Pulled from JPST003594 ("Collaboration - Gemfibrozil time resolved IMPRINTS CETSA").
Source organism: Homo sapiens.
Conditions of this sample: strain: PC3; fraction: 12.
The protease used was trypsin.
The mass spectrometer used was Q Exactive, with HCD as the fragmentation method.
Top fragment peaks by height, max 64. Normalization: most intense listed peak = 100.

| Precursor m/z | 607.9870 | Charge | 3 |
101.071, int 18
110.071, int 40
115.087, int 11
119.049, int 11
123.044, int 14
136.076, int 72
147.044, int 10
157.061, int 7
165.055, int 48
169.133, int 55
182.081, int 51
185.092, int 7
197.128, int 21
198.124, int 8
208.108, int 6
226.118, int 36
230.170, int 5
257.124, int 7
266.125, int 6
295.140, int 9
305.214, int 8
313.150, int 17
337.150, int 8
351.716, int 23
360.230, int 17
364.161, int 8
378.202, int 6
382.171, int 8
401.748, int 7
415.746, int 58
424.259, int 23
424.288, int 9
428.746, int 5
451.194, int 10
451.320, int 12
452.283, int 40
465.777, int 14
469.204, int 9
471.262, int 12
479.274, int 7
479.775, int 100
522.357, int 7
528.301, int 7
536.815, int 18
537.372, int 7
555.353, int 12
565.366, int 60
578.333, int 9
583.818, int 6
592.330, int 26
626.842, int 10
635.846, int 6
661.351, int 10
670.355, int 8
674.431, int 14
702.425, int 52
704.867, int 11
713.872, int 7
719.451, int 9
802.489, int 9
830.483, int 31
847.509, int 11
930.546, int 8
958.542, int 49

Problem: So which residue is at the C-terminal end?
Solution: Tyrosine, i.e. Y.

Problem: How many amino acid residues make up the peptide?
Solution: Number of residues: 13.

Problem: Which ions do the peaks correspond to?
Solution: 182.08 is y1 +Y; 378.20 is y3 +PV; 452.28 is b1 +(+304.21)-F; 565.37 is b2 +I; 702.43 is b3 +H; 351.72 is b3++; 830.48 is b4 +Q; 415.75 is b4++; 958.54 is b5 +Q; 479.78 is b5++; 528.30 is b6++ +P; 592.33 is b7++ +Q; 635.85 is b8++ +S; 471.26 is b5-NH3++; 583.82 is b7-NH3++; 626.84 is b8-H2O++; 670.36 is b9-H2O++; 713.87 is b10-H2O++; 424.29 is a1; 537.37 is a2; 674.43 is a3; 802.49 is a4; 930.55 is a5; 169.13 is PV-CO internal; 185.09 is SP internal; 197.13 is PV internal; 198.12 is QP-CO internal; 226.12 is QP internal; 257.12 is QQ internal; 266.13 is HQ internal; 295.14 is PQS-H2O internal; 313.15 is PQS internal; 101.07 is immonium Q; 110.07 is immonium H; 136.08 is immonium Y; 305.21 is tag ion

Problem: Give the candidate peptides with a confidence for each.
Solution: (+304.21)-FIHQQPQSSSPVY [secure, 99%]

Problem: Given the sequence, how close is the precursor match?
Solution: The theoretical m/z is 607.9867, which gives an error of +0.5 ppm.